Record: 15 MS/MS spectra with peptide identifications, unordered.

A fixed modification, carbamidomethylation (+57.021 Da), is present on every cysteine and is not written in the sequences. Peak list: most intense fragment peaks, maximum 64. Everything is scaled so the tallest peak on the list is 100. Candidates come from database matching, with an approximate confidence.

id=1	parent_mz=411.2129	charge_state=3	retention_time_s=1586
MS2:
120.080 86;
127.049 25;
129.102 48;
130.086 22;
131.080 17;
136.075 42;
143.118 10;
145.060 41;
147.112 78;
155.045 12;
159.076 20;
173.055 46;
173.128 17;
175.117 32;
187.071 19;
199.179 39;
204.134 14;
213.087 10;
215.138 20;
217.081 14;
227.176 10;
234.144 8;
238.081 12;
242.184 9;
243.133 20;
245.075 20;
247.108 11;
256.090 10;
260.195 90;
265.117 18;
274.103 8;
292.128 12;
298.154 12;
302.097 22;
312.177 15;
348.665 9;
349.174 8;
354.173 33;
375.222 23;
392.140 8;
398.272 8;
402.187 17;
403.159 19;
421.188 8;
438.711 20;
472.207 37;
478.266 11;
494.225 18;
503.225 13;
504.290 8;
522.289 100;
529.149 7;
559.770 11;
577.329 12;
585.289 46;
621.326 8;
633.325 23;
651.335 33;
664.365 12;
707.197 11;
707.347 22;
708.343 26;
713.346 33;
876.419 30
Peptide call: ILEYQLCHR
Certainty: very strong
Theoretical neutral mass: 1230.6179 Da; Protein match: Ig-like domain-containing protein (wrk-1, Q5WRR1); Residues: 345-353; Protein's organism: Caenorhabditis elegans
Peak assignments: [(136.075, "immonium Y"), (175.117, "y(1)"), (199.179, "a(2)"), (227.176, "b(2)"), (312.177, "y(2)"), (348.665, "y(5)-NH3++"), (438.711, "y(6)++"), (472.207, "y(3)"), (494.225, "y(7)-H2O++"), (503.225, "y(7)++"), (559.770, "y(8)++"), (585.289, "y(4)"), (713.346, "y(5)"), (876.419, "y(6)")]

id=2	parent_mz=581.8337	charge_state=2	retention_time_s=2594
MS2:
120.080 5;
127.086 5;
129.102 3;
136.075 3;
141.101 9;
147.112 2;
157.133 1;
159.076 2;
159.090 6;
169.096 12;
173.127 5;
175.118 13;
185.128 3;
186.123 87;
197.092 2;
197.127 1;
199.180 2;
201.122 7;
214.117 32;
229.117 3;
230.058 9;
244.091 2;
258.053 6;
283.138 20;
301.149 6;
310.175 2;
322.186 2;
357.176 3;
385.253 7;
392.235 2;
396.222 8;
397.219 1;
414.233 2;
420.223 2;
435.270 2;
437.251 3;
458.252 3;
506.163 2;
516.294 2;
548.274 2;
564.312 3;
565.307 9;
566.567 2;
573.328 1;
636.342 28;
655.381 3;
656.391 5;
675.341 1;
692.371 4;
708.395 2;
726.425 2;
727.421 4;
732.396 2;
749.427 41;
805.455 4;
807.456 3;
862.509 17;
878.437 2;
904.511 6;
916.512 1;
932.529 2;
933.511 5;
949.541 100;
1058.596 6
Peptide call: NVSIIAQYVR
Certainty: very strong
Theoretical neutral mass: 1161.6506 Da; Protein match: Structural maintenance of chromosomes protein 4 (smc-4, Q20060); Residues: 1316-1325; Protein's organism: Caenorhabditis elegans
Peak assignments: [(136.075, "immonium Y"), (157.133, "internal-IA-CO"), (173.127, "internal-SI-CO"), (175.118, "y(1)"), (185.128, "internal-IA"), (186.123, "a(2)"), (197.092, "b(2)-NH3"), (201.122, "internal-SI"), (214.117, "b(2)"), (283.138, "b(3)-H2O"), (301.149, "b(3)"), (396.222, "b(4)-H2O"), (414.233, "b(4)"), (420.223, "y(3)-NH3"), (437.251, "y(3)"), (516.294, "y(9)-NH3++"), (565.307, "y(4)"), (636.342, "y(5)"), (708.395, "b(7)-H2O"), (732.396, "y(6)-NH3"), (749.427, "y(6)"), (862.509, "y(7)"), (949.541, "y(8)")]

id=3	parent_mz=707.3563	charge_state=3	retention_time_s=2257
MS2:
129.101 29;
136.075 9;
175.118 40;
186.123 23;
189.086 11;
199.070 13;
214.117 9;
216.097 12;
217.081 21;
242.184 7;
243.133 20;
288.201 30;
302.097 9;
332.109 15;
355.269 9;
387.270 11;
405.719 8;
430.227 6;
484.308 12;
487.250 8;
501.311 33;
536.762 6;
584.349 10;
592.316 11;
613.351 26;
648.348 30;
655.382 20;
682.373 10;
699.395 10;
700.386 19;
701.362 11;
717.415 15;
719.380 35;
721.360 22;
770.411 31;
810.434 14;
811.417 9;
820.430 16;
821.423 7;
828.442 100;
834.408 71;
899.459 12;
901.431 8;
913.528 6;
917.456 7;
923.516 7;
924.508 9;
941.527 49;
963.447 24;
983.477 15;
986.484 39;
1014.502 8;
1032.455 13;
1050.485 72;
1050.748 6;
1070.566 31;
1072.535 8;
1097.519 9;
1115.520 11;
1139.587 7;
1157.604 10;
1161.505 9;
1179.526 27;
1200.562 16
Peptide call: KLLEESQLESEDAM(+15.99)NVLR
Certainty: very strong
Theoretical neutral mass: 2119.0467 Da; Protein match: Paramyosin (unc-15, P10567); Residues: 103-120; Protein's organism: Caenorhabditis elegans
Peak assignments: [(175.118, "y(1)"), (186.123, "internal-NV-CO"), (189.086, "internal-ES-CO"), (199.070, "internal-ES-H2O"), (214.117, "internal-NV"), (216.097, "internal-SQ"), (217.081, "internal-ES"), (242.184, "b(2)"), (243.133, "internal-LE"), (288.201, "y(2)"), (332.109, "internal-SED"), (355.269, "b(3)"), (387.270, "y(3)"), (405.719, "b(7)-H2O++"), (484.308, "b(4)"), (501.311, "y(4)"), (584.349, "y(5)-CH4SO"), (613.351, "b(5)"), (648.348, "y(5)"), (655.382, "y(6)-CH4SO"), (682.373, "b(6)-H2O"), (700.386, "b(6)"), (719.380, "y(6)"), (770.411, "y(7)-CH4SO"), (810.434, "b(7)-H2O"), (811.417, "b(7)-NH3"), (828.442, "b(7)"), (834.408, "y(7)"), (899.459, "y(8)-CH4SO"), (913.528, "a(8)"), (923.516, "b(8)-H2O"), (924.508, "b(8)-NH3"), (941.527, "b(8)"), (963.447, "y(8)"), (986.484, "y(9)-CH4SO"), (1050.485, "y(9)"), (1070.566, "b(9)"), (1115.520, "y(10)-CH4SO"), (1139.587, "b(10)-H2O"), (1157.604, "b(10)"), (1161.505, "y(10)-H2O"), (1179.526, "y(10)")]

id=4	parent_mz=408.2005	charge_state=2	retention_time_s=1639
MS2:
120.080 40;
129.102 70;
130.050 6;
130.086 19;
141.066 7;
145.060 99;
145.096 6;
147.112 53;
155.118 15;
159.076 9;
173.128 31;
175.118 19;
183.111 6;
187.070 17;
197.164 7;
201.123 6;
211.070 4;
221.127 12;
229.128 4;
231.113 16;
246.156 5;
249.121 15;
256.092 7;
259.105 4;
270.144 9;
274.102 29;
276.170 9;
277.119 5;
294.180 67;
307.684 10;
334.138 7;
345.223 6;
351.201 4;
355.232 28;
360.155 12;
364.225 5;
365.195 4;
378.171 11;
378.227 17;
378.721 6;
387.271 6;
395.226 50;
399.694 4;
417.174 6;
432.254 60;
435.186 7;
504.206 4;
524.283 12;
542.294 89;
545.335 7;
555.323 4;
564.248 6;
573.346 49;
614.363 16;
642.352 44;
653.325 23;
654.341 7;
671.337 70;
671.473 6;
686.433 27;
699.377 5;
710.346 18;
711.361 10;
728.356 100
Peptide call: SGEFTFK
Certainty: very strong
Theoretical neutral mass: 814.3861 Da
Peak assignments: [(120.080, "immonium F"), (129.102, "y(1)-H2O"), (130.086, "y(1)-NH3"), (145.060, "b(2)"), (147.112, "y(1)"), (159.076, "internal-GE-CO"), (187.070, "internal-GE"), (221.127, "internal-FT-CO"), (231.113, "internal-FT-H2O"), (249.121, "internal-FT"), (256.092, "b(3)-H2O"), (259.105, "internal-EF-H2O"), (274.102, "b(3)"), (276.170, "y(2)-H2O"), (277.119, "internal-EF"), (294.180, "y(2)"), (334.138, "internal-GEF"), (395.226, "y(3)"), (435.186, "internal-GEFT"), (504.206, "b(5)-H2O"), (524.283, "y(4)-H2O"), (542.294, "y(4)"), (653.325, "y(5)-H2O"), (671.337, "y(5)"), (710.346, "y(6)-H2O"), (728.356, "y(6)")]

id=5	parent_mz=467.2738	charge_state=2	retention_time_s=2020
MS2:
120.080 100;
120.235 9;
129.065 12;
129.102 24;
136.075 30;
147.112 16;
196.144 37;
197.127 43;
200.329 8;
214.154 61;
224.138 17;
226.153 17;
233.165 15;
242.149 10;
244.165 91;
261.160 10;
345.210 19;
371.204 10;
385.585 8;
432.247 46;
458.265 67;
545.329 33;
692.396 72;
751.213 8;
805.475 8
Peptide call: QIFLSTPK
Certainty: very strong
Theoretical neutral mass: 932.5331 Da; Protein match: Papilin (mlt-11, B9WRT9); Residues: 2900-2907; Protein's organism: Caenorhabditis elegans
Peak assignments: [(120.080, "immonium F"), (129.102, "y(1)-H2O"), (147.112, "y(1)"), (214.154, "a(2)"), (224.138, "b(2)-H2O"), (226.153, "y(2)-H2O"), (233.165, "internal-IF-CO"), (242.149, "b(2)"), (244.165, "y(2)"), (261.160, "internal-IF"), (345.210, "y(3)"), (371.204, "b(3)-H2O"), (432.247, "y(4)"), (458.265, "precursor-H2O++"), (545.329, "y(5)"), (692.396, "y(6)"), (805.475, "y(7)")]

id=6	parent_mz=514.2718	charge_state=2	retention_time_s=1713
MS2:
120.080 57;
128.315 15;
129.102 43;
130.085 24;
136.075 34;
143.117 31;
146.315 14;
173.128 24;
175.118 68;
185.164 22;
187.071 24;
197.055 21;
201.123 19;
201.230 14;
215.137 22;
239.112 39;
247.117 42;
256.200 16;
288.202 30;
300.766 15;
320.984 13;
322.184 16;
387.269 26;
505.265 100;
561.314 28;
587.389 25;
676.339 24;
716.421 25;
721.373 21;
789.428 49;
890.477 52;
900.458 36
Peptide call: HTIDLCIR
Certainty: very strong
Theoretical neutral mass: 1026.5280 Da; Protein match: cysteine desulfurase (nfs-1, O61741); Residues: 376-383; Protein's organism: Caenorhabditis elegans
Peak assignments: [(175.118, "y(1)"), (239.112, "b(2)"), (288.202, "y(2)"), (505.265, "precursor-H2O++"), (561.314, "y(4)"), (676.339, "y(5)"), (789.428, "y(6)"), (890.477, "y(7)")]

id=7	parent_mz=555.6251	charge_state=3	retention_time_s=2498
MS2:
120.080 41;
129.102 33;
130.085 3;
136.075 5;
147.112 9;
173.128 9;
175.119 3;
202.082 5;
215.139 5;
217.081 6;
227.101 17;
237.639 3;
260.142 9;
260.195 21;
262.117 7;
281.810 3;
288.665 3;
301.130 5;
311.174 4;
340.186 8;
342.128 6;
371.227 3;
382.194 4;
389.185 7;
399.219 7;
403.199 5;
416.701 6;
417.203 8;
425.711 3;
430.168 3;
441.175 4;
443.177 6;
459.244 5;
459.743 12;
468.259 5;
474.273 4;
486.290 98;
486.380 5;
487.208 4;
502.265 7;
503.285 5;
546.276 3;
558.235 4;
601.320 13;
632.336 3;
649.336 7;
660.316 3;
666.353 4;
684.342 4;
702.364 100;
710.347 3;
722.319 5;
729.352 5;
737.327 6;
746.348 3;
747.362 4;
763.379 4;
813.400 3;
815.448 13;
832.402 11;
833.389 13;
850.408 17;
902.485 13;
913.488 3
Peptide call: MKEIFNSITDPELK
Certainty: very strong
Theoretical neutral mass: 1663.8491 Da; Protein match: Probable arginine kinase ZC434.8 (ZC434.8, Q27535); Residues: 155-168; Protein's organism: Caenorhabditis elegans
Peak assignments: [(120.080, "immonium F"), (129.102, "y(1)-H2O"), (130.085, "y(1)-NH3"), (147.112, "y(1)"), (202.082, "internal-NS"), (215.139, "internal-IT"), (217.081, "internal-TD"), (227.101, "internal-PE"), (260.142, "b(2)"), (260.195, "y(2)"), (262.117, "internal-FN"), (340.186, "internal-PEL"), (342.128, "internal-DPE"), (371.227, "y(3)-H2O"), (382.194, "b(6)++"), (389.185, "b(3)"), (399.219, "y(7)-H2O++"), (416.701, "b(7)-H2O++"), (425.711, "b(7)++"), (443.177, "internal-TDPE"), (474.273, "a(4)"), (486.290, "y(4)"), (502.265, "b(4)"), (601.320, "y(5)"), (649.336, "b(5)"), (702.364, "y(6)"), (746.348, "b(6)-NH3"), (763.379, "b(6)"), (815.448, "y(7)"), (832.402, "b(7)-H2O"), (833.389, "b(7)-NH3"), (850.408, "b(7)"), (902.485, "y(8)")]

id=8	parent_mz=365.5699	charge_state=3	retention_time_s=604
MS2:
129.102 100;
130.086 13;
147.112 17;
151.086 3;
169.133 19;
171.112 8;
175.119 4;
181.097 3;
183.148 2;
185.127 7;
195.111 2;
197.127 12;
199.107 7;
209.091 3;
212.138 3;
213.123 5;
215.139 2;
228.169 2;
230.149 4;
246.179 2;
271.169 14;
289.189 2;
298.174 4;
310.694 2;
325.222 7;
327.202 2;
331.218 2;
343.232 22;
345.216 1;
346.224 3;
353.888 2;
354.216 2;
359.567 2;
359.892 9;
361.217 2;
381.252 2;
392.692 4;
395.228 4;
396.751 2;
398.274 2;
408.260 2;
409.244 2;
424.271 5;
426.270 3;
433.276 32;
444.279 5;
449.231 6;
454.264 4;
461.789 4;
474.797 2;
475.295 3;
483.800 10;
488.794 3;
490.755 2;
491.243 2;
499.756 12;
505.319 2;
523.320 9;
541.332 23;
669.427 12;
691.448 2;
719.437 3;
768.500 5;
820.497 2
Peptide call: KTPVKPTPVK
Certainty: very strong
Theoretical neutral mass: 1093.6859 Da; Protein match: Nucleolar protein dao-5 (dao-5, Q9XVS4); Residues: 661-670; Protein's organism: Caenorhabditis elegans
Peak assignments: [(129.102, "y(1)-H2O"), (130.086, "y(1)-NH3"), (147.112, "y(1)"), (169.133, "internal-PV-CO"), (171.112, "internal-TP-CO"), (181.097, "internal-TP-H2O"), (197.127, "internal-PV"), (199.107, "internal-TP"), (212.138, "b(2)-H2O"), (213.123, "b(2)-NH3"), (228.169, "y(2)-H2O"), (230.149, "b(2)"), (246.179, "y(2)"), (271.169, "y(5)++"), (289.189, "y(8)+++"), (298.174, "internal-TPV"), (325.222, "y(3)-H2O"), (327.202, "b(3)"), (343.232, "y(3)"), (359.567, "precursor-H2O+++"), (359.892, "precursor-NH3+++"), (395.228, "internal-PTPV"), (398.274, "a(4)"), (408.260, "b(4)-H2O"), (409.244, "b(4)-NH3"), (424.271, "y(8)-H2O++"), (426.270, "b(4)"), (433.276, "y(8)++"), (444.279, "y(4)"), (474.797, "b(9)++"), (475.295, "b(9)++ isotope"), (483.800, "y(9)++"), (523.320, "y(5)-H2O"), (541.332, "y(5)"), (669.427, "y(6)"), (768.500, "y(7)")]

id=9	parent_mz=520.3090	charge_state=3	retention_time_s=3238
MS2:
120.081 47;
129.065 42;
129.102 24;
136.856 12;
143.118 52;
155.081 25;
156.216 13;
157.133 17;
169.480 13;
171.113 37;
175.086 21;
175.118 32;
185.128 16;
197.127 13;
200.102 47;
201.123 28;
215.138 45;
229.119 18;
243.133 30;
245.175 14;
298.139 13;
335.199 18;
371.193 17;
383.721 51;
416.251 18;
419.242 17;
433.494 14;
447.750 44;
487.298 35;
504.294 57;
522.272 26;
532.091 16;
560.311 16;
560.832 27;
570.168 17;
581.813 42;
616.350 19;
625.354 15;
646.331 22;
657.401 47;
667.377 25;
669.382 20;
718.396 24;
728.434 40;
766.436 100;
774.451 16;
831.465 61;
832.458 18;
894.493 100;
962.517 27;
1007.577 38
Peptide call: KM(+15.99)VFPVLAGIAQLR
Certainty: strong
Theoretical neutral mass: 1557.9065 Da; Protein match: Vacuolar protein sorting-associated protein 8 central domain-containing protein (vps-8, A3QMB3); Residues: 923-936; Protein's organism: Caenorhabditis elegans
Peak assignments: [(120.081, "immonium F"), (175.118, "y(1)"), (416.251, "b(7)++"), (487.298, "y(4)"), (522.272, "b(4)"), (657.401, "y(6)"), (718.396, "b(6)"), (728.434, "y(7)"), (831.465, "b(7)")]

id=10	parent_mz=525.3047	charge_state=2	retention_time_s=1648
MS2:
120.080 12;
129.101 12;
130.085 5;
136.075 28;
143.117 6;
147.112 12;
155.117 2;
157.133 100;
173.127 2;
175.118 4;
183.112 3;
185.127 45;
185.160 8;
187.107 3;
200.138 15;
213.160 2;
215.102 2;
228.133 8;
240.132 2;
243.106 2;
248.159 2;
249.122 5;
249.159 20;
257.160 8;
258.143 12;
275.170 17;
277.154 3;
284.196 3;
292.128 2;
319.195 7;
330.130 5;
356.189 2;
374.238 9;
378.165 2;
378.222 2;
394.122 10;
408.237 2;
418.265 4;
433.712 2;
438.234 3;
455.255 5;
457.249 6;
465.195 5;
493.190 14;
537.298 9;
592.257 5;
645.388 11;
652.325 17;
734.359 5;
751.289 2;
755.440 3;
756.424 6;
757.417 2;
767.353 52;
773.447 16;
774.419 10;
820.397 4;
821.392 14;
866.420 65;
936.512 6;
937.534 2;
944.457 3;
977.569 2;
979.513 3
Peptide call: LYQNLVATK
Certainty: very strong
Theoretical neutral mass: 1048.5917 Da; Protein match: BSD domain-containing protein (gtf-2h1, O44499); Residues: 147-155; Protein's organism: Caenorhabditis elegans
Peak assignments: [(129.101, "y(1)-H2O"), (130.085, "y(1)-NH3"), (136.075, "immonium Y"), (147.112, "y(1)"), (248.159, "y(2)"), (249.159, "a(2)"), (277.154, "b(2)"), (319.195, "y(3)"), (378.222, "y(7)-H2O++"), (418.265, "y(4)"), (645.388, "y(6)"), (755.440, "y(7)-H2O"), (756.424, "y(7)-NH3"), (773.447, "y(7)"), (936.512, "y(8)")]

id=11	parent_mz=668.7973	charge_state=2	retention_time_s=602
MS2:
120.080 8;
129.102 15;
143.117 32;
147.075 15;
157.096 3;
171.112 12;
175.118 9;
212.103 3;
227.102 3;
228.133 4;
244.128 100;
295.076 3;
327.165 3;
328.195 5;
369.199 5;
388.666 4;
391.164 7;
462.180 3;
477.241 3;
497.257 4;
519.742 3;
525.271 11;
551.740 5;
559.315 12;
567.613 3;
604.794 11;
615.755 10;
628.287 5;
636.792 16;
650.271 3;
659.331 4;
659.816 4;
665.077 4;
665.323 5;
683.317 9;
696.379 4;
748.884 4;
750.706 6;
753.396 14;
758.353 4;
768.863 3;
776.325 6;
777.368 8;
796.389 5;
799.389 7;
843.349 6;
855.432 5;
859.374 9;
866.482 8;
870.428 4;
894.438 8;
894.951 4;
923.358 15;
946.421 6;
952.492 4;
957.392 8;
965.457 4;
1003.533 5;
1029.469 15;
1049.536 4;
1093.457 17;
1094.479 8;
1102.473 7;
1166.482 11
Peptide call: AVGGEKQEM(+15.99)M(+15.99)PQ
Certainty: very strong
Theoretical neutral mass: 1335.5799 Da; Protein match: T-complex protein 1 subunit gamma (cct-3, Q9N4J8); Residues: 532-543; Protein's organism: Caenorhabditis elegans
Peak assignments: [(129.102, "internal-VG-CO"), (143.117, "a(2)"), (147.075, "y(1)"), (157.096, "internal-VG"), (171.112, "b(2)"), (227.102, "y(2)-NH3"), (228.133, "b(3)"), (244.128, "y(2)"), (295.076, "internal-M(+15.99)M(+15.99)"), (327.165, "b(7)-NH3++"), (391.164, "y(3)"), (636.792, "precursor-CH4SO++"), (799.389, "b(8)"), (946.421, "b(9)"), (1093.457, "b(10)"), (1102.473, "y(10)-CH4SO"), (1166.482, "y(10)")]

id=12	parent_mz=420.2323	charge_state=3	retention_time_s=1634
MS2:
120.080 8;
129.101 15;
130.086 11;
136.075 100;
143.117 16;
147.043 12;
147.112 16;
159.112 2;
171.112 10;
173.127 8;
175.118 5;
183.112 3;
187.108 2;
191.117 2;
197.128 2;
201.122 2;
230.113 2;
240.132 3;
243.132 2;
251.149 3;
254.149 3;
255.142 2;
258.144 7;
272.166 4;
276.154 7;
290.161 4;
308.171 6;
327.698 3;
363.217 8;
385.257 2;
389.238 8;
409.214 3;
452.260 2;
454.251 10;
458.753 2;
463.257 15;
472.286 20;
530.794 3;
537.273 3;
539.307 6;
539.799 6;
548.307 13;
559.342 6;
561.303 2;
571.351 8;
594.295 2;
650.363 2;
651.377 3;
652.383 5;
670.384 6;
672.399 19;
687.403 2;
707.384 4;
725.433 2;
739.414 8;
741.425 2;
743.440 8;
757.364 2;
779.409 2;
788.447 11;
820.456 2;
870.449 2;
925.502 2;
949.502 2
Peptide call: YGIHTQGILEK
Certainty: very strong
Theoretical neutral mass: 1257.6717 Da; Protein match: Piwi-like protein ergo-1 (ergo-1, O61931); Residues: 784-794; Protein's organism: Caenorhabditis elegans
Peak assignments: [(129.101, "y(1)-H2O"), (130.086, "y(1)-NH3"), (136.075, "immonium Y"), (143.117, "internal-GI-CO"), (147.112, "y(1)"), (171.112, "internal-GI"), (230.113, "internal-TQ"), (243.132, "internal-LE"), (251.149, "internal-IH"), (258.144, "y(2)-H2O"), (276.154, "y(2)"), (308.171, "internal-GIH"), (389.238, "y(3)"), (409.214, "internal-GIHT"), (454.251, "y(8)-H2O++"), (463.257, "y(8)++"), (539.307, "y(10)-H2O++"), (539.799, "y(10)-NH3++"), (548.307, "y(10)++"), (559.342, "y(5)"), (670.384, "y(6)-NH3"), (687.403, "y(6)"), (757.364, "b(7)"), (788.447, "y(7)"), (870.449, "b(8)"), (925.502, "y(8)")]

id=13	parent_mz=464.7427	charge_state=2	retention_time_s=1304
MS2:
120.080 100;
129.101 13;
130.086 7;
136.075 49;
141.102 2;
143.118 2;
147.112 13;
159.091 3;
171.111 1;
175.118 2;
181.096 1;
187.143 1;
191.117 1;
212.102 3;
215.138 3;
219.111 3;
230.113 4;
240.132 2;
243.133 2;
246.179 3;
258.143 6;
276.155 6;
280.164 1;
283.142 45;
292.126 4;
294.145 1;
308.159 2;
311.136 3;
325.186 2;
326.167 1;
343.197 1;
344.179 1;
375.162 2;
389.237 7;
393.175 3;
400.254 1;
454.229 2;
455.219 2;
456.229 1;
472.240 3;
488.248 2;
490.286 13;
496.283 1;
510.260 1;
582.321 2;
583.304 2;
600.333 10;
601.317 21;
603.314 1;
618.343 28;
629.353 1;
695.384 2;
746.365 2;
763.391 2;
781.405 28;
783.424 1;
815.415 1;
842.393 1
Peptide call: FYQTLEK
Certainty: very strong
Theoretical neutral mass: 927.4702 Da; Protein match: Rho GTPase-activating protein 26 (CELE_T04C9.1, H2KZV6); Residues: 142-148; Protein's organism: Caenorhabditis elegans
Peak assignments: [(120.080, "immonium F"), (129.101, "y(1)-H2O"), (130.086, "y(1)-NH3"), (136.075, "immonium Y"), (147.112, "y(1)"), (187.143, "internal-TL-CO"), (212.102, "internal-QT-H2O"), (215.138, "internal-TL"), (230.113, "internal-QT"), (243.133, "internal-LE"), (258.143, "y(2)-H2O"), (276.155, "y(2)"), (283.142, "a(2)"), (292.126, "internal-YQ"), (311.136, "b(2)"), (325.186, "internal-QTL-H2O"), (326.167, "internal-TLE-H2O"), (343.197, "internal-QTL"), (344.179, "internal-TLE"), (375.162, "internal-YQT-H2O"), (389.237, "y(3)"), (393.175, "internal-YQT"), (456.229, "precursor-NH3++"), (472.240, "internal-QTLE"), (490.286, "y(4)"), (600.333, "y(5)-H2O"), (601.317, "y(5)-NH3"), (618.343, "y(5)"), (763.391, "y(6)-H2O"), (781.405, "y(6)")]

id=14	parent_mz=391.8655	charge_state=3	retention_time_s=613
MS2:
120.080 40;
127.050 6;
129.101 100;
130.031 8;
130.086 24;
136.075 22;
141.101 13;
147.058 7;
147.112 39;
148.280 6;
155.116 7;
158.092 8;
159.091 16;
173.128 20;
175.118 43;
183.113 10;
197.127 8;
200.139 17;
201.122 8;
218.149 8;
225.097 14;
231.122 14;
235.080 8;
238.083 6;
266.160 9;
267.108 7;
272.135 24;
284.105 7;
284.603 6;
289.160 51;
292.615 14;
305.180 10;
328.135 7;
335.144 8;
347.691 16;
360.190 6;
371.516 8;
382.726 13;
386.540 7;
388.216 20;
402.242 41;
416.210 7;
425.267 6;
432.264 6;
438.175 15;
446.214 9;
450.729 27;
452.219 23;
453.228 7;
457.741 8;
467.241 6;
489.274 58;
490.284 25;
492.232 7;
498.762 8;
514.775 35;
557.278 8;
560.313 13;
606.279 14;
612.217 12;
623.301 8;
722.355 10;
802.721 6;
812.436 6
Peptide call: KHWGGGVM(+15.99)SAK
Certainty: very strong
Theoretical neutral mass: 1172.5761 Da; Protein match: Large ribosomal subunit protein eL8 (rpl-7A, Q966C6); Residues: 236-246; Protein's organism: Caenorhabditis elegans
Peak assignments: [(129.101, "y(1)-H2O"), (130.086, "y(1)-NH3"), (147.112, "y(1)"), (159.091, "immonium W"), (200.139, "y(2)-H2O"), (201.122, "y(2)-NH3"), (218.149, "y(2)"), (266.160, "b(2)"), (305.180, "y(3)"), (388.216, "y(4)-CH4SO"), (452.219, "y(4)"), (492.232, "b(4)-NH3"), (606.279, "b(6)-NH3"), (623.301, "b(6)")]

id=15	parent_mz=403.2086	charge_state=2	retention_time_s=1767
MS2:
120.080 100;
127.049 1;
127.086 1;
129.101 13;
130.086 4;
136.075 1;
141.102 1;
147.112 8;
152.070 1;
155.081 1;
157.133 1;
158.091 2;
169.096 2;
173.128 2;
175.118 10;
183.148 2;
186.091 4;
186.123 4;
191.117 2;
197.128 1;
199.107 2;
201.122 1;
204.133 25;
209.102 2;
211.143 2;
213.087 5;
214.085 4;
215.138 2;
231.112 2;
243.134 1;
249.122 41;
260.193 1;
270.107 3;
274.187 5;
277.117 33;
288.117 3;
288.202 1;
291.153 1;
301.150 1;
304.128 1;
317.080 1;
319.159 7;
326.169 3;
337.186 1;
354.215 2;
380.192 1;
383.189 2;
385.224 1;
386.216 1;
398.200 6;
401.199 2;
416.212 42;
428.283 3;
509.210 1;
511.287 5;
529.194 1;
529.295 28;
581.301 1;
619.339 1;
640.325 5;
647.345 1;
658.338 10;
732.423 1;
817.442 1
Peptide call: FELPDGK
Certainty: very strong
Theoretical neutral mass: 804.4018 Da
Peak assignments: [(120.080, "immonium F"), (129.101, "y(1)-H2O"), (130.086, "y(1)-NH3"), (147.112, "y(1)"), (183.148, "internal-LP-CO"), (186.123, "y(2)-H2O"), (204.133, "y(2)"), (211.143, "internal-LP"), (213.087, "internal-PD"), (215.138, "internal-EL-CO"), (243.134, "internal-EL"), (249.122, "a(2)"), (270.107, "internal-PDG"), (277.117, "b(2)"), (301.150, "y(3)-H2O"), (319.159, "y(3)"), (326.169, "internal-LPD"), (383.189, "internal-LPDG"), (398.200, "y(4)-H2O"), (416.212, "y(4)"), (511.287, "y(5)-H2O"), (529.295, "y(5)"), (640.325, "y(6)-H2O"), (658.338, "y(6)")]

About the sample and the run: Organism(s): Caenorhabditis elegans. Recorded for this sample: material: embryos; treatment: heat stress (26 °C); extract: GFP-Trap immunoprecipitation. The enzyme used for digestion was trypsin. MS instrument: Orbitrap Exploris 480 | fragmentation: HCD.